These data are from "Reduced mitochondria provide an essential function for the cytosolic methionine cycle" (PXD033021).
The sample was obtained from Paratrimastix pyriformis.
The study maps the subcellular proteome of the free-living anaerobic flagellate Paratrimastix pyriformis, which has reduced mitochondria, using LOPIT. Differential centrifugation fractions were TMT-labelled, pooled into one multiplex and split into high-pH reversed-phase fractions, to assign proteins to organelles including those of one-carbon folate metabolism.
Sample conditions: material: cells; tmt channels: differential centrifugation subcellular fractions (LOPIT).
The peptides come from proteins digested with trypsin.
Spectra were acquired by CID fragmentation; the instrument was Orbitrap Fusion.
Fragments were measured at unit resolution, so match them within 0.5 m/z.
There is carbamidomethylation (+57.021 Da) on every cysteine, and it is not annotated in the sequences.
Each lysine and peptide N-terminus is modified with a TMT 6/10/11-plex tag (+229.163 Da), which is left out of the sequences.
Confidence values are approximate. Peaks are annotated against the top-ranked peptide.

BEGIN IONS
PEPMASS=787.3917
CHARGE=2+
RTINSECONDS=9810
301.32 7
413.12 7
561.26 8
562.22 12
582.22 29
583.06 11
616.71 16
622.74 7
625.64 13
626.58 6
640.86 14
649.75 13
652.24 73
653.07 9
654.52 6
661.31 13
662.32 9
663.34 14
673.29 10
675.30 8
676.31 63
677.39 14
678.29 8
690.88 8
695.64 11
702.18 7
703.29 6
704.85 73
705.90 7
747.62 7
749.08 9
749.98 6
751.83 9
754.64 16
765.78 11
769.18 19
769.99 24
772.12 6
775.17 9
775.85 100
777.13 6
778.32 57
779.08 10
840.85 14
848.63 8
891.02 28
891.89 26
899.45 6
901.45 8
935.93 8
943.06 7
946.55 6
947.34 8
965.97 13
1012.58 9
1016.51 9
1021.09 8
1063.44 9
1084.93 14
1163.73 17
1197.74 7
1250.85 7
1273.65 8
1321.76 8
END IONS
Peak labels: 673.29 = y6 | 1063.44 = y9 +DQF | 1273.65 = y11 +PL | 301.32 = b1 +A | 754.64 = b5 | 901.45 = b6 +F | 1016.51 = b7 +D | 1163.73 = b8 +F | 1250.85 = b9 +S | 1321.76 = b10 +A | 778.32 = prec-H2O 2+
Putative IDs:
  APLDQFDFSASF (confidence 90%)
Calculated mass: 1572.7663 Da
Mass error: +1.6 ppm
Intensity explained: 16%
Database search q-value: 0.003
Source protein: Maspardin (PAPYR_4260, A0ABQ8UPT6)
Protein's organism: Paratrimastix pyriformis